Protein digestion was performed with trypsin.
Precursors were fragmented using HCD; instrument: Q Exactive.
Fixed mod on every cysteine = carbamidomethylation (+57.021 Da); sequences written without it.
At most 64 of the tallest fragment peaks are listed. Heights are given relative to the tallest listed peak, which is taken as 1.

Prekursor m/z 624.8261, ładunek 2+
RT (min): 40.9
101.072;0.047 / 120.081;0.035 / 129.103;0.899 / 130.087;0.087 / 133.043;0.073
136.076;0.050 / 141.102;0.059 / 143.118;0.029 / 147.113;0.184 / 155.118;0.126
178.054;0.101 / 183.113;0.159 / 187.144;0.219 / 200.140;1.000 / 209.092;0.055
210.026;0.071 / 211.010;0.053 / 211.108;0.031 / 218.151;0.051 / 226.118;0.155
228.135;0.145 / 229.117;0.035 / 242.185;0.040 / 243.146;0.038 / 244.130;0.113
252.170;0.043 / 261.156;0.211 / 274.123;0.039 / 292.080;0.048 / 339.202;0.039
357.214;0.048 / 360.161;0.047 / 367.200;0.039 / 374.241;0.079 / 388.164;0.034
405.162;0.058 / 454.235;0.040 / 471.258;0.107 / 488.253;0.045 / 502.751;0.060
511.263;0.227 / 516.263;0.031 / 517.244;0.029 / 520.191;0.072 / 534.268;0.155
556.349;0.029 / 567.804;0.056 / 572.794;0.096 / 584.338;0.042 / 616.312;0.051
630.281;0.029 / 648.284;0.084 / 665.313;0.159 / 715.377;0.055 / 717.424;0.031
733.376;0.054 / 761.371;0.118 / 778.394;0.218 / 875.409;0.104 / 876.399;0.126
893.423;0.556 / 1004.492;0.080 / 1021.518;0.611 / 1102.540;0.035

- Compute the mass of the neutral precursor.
  The neutral mass is 1247.638 Da, from (m/z − 1.00728) × 2.

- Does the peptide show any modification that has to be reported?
  None.

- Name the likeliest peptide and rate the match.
  NIKDLMCLNK [99%]

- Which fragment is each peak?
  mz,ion
200.140,a2
129.103,y1-H2O
1021.518,y8
893.423,y7
511.263,y8^2
778.394,y6
261.156,y2
147.113,y1
665.313,y5
534.268,y4
228.135,b2
876.399,y7-NH3
761.371,y6-NH3
244.130,y2-NH3
471.258,b4
875.409,b7
130.087,y1-NH3
648.284,y5-NH3
1004.492,y8-NH3
374.241,y3
133.043,C(cam) immonium
520.191,internal DLMC
502.751,y8-NH3^2
405.162,internal LMC
567.804,y9^2
715.377,b6
616.312,prec-NH3^2
292.080,internal MC
357.214,y3-NH3
360.161,internal DLM
488.253,internal KDLM
584.338,b5
242.185,internal IK
454.235,b4-NH3
274.123,internal CL
339.202,b3-NH3
243.146,y2-H2O
229.117,internal DL
1102.540,b9
388.164,internal CLN
516.263,y4-H2O
211.108,b2-NH3
556.349,a5
517.244,y4-NH3

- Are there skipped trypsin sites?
  Missed cleavage count: 1; located after K3.

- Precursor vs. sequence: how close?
  With a calculated m/z of 624.8256, the error comes to +0.8 ppm.